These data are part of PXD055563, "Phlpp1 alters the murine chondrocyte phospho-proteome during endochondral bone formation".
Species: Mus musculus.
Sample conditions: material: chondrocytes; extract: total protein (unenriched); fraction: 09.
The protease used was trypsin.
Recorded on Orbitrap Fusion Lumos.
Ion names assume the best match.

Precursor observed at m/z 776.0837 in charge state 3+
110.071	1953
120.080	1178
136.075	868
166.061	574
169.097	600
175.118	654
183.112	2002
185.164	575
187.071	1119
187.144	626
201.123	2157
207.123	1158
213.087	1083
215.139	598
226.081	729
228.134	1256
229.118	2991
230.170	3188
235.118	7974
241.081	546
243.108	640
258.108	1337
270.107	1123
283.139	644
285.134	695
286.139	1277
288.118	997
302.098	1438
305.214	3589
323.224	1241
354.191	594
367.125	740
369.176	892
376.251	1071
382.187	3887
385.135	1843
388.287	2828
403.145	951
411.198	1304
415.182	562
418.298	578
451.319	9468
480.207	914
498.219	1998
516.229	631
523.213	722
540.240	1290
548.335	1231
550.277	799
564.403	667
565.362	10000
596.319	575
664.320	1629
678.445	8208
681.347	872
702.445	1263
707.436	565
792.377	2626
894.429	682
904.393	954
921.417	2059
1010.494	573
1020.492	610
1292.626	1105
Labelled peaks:
451.319  y1
565.362  y2
678.445  y3
229.118  b2
286.139  b3
415.182  b4
516.229  b5
1010.494  b9
1292.626  b12
548.335  y2-NH3
498.219  b5-H2O
201.123  a2
270.107  internal-GET-H2O
283.139  internal-PAN
288.118  internal-GET
302.098  internal-DGE
382.187  internal-PHF
403.145  internal-DGET
411.198  internal-PANQ
540.240  internal-PANQE
550.277  internal-PHFPA
664.320  internal-PHFPAN
110.071  imm. H
120.080  imm. F
305.214  intact tag
Peptide call: LDGETIPHFPANQEVLNK[TMTpro] - 99%
Modified residues: a TMTpro tag on K18 | Formula: C98[13C]7H165N25[15N]2O32 | Calculated monoisotopic mass: 2325.2290 Da | Error: +0.1 ppm | Matched intensity: 56% | Cleavages seen: 9 of 17 | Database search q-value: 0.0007 | From protein: Adenylosuccinate synthetase isozyme 2 (Adss2, P46664) | Location: 380-397 | Precursor neutral mass: 2325.229 Da | Order taken from the database: L1-D2, I6-F9, P10-N12, Q13-V15